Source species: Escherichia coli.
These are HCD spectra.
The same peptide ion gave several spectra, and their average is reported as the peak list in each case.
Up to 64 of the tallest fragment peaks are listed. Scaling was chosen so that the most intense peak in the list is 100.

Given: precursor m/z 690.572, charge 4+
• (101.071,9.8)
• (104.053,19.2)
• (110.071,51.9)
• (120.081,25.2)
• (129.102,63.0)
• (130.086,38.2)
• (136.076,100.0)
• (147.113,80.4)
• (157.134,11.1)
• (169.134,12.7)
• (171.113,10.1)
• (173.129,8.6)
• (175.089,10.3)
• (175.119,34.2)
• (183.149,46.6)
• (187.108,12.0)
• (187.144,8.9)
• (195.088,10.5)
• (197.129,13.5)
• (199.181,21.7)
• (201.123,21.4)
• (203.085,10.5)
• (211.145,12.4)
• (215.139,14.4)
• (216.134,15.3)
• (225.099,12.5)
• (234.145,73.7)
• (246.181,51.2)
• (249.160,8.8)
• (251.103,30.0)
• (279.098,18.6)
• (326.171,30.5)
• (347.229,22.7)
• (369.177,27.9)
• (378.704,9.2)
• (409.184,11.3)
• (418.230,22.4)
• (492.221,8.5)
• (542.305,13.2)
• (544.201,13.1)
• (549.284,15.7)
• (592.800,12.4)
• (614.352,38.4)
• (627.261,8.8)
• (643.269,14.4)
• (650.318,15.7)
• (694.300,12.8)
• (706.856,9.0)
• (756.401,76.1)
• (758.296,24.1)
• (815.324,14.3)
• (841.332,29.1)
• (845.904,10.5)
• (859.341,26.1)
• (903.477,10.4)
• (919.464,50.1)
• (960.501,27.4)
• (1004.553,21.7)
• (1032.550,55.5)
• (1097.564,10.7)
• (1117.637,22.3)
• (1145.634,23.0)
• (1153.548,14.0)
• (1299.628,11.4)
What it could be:
* MAM[Oxidation]HGVDTPIDYLN[Deamidated]SHGTSTPVGDVK (0.75)
* M[Oxidation]AMHGVDTPIDYLN[Deamidated]SHGTSTPVGDVK (0.20)
Same sequence; the site is what is uncertain.
From protein: 3-oxoacyl-[acyl-carrier-protein] synthase 1 (fabB, P0A953)
Protein positions: 283-308
Organism: Escherichia coli
Annotation under the best match:
ion	m/z
M immonium	104.053
H immonium	110.071
y1-H2O	129.102
y1-NH3	130.086
Y immonium	136.076
y1	147.113
internal PV-CO	169.134
a2	175.089
internal PI-CO	183.149
internal HG	195.088
internal PV	197.129
b2	203.085
internal PI	211.145
internal SH	225.099
y2	246.181
internal DY-CO	251.103
internal DY	279.098
internal PID	326.171
internal PVGD	369.177
internal HGVD	409.184
y4	418.230
b5	544.201
y11(2+)	549.284
y12(2+)	592.800
y6	614.352
b6	643.269
y13(2+)	650.318
b7-CH4SO	694.300
y14(2+)	706.856
b7	758.296
b8-H2O	841.332
y16(2+)	845.904
b8	859.341
y9	903.477
y10	960.501
y11	1097.564
y13	1299.628